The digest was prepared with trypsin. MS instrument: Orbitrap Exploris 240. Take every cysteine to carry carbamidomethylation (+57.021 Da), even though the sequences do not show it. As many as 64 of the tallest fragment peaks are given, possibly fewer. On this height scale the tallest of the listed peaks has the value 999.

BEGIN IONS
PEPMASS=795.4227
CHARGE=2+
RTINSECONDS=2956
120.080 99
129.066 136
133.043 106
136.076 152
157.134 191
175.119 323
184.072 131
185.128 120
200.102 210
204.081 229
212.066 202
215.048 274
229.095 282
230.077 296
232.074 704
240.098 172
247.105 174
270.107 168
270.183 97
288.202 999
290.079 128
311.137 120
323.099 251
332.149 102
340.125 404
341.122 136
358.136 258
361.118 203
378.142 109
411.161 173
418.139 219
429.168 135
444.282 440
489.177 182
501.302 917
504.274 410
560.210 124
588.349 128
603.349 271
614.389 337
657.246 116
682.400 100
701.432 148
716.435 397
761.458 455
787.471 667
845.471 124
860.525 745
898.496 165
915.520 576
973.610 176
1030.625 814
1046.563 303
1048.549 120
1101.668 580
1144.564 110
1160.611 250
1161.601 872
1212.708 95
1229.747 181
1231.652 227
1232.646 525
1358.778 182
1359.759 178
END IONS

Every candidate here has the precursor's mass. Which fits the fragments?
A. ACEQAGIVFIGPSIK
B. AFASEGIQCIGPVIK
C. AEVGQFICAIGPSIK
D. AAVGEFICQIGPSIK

A, i.e. ACEQAGIVFIGPSIK.

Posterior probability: 99%
Peak assignments: y4 at 444.282 | y5 at 501.302 | y6 at 614.389 | y7 at 761.458 | y8 at 860.525 | y9 at 973.610 | y10 at 1030.625 | y11 at 1101.668 | y13 at 1358.778 | b2 at 232.074 | b3 at 361.118 | b4 at 489.177 | b5 at 560.210 | y12-NH3 at 1212.708 | a2 at 204.081 | int(GIV) at 270.183 | int(CEQ) at 418.139 | immonium F at 120.080 | immonium C(cam) at 133.043